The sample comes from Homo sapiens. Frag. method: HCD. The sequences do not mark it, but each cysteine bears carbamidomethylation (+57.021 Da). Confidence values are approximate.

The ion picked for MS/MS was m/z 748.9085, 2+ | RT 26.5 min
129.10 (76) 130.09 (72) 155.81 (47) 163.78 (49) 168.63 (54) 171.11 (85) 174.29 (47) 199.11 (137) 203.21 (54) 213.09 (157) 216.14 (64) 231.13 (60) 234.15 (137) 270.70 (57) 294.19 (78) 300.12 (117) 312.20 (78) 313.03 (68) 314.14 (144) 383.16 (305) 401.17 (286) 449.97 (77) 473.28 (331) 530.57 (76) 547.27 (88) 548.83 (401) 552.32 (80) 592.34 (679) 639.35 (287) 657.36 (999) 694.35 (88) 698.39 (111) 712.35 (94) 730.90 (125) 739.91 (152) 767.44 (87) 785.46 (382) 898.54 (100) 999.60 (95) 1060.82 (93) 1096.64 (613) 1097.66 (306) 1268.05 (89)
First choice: TPDSPTIKPSPAASK - almost certain
Explained intensity: 82%
Taxon: Homo sapiens
Explained peaks:
234.15,y2 +SK
473.28,y5 +PAA
657.36,y7 +PS
785.46,y8 +K
898.54,y9 +I
999.60,y10 +T
1096.64,y11 +P
548.83,y11 2+
592.34,y12 2+ +S
698.39,y14 2+ +PD
199.11,b2 +TP
314.14,b3 +D
401.17,b4 +S
712.35,b7 +PTI
129.10,y1-H2O
130.09,y1-NH3
216.14,y2-H2O
639.35,y7-H2O
767.44,y8-H2O
383.16,b4-H2O
694.35,b7-H2O
171.11,a2
739.91,precursor-H2O 2+
213.09,internal-PD
294.19,internal-PTI-H2O
300.12,internal-PDS
312.20,internal-PTI